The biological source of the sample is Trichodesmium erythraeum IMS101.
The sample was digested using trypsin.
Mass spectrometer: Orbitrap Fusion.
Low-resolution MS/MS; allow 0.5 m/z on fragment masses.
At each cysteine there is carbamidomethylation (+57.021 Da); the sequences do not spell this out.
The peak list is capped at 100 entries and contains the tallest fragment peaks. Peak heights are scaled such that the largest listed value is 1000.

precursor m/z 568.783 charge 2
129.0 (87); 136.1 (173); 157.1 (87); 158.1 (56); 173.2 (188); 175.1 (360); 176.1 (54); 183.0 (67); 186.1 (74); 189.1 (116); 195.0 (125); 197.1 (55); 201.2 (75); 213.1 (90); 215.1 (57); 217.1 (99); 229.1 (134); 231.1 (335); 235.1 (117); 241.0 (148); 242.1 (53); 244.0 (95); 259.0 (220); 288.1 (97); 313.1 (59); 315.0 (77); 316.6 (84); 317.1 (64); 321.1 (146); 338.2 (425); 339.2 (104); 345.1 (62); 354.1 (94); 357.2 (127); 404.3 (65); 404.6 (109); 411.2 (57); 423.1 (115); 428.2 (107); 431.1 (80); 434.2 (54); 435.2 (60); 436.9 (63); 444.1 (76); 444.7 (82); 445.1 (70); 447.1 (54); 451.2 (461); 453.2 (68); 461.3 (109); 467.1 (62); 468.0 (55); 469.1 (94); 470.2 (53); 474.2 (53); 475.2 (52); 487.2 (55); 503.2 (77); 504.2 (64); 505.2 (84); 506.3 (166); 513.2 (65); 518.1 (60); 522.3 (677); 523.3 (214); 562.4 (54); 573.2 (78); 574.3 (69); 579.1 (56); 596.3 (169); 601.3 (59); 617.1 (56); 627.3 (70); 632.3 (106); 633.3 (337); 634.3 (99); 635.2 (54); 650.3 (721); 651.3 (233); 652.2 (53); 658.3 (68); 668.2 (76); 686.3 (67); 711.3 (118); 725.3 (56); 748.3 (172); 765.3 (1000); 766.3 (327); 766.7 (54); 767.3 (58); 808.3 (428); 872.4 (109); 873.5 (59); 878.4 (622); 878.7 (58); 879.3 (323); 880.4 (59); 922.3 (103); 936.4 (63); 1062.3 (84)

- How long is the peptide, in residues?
  It contains 9 residues.

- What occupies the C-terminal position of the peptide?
  Arginine, written R.

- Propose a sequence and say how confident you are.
  EELDQALYR [0.99]

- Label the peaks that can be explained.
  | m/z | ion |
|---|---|
| 765.3 | y6+ |
| 650.3 | y5+ |
| 522.3 | y4+ |
| 878.4 | y7+ |
| 451.2 | y3+ |
| 338.2 | y2+ |
| 175.1 | y1+ |
| 633.3 | y5-NH3+ |
| 231.1 | a2+ |
| 766.3 | y6+ M+1 |
| 651.3 | y5+ M+1 |
| 259.0 | b2+ |
| 523.3 | y4+ M+1 |
| 136.1 | Imm-Y |
| 748.3 | y6-NH3+ |
| 241.0 | b2-H2O+ |
| 321.1 | y2-NH3+ |
| 632.3 | y5-H2O+ |
| 634.3 | y5-NH3+ M+1 |
| 469.1 | b4-H2O+ |
| 354.1 | b3-H2O+ |
| 157.1 | y1-H2O+ |
| 505.2 | y4-NH3+ |
| 668.2 | b6-H2O+ |
| 658.3 | a6+ |
| 686.3 | b6+ |
| 487.2 | b4+ |
| 434.2 | y3-NH3+ |

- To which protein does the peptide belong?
  Uncharacterized protein (Tery_0151, Q11A28), residues 223 to 231.

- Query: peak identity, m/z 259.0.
  The ion b2+ gives the peak at m/z 259.0; it corresponds to the first 2 residues (EE), charge 1+.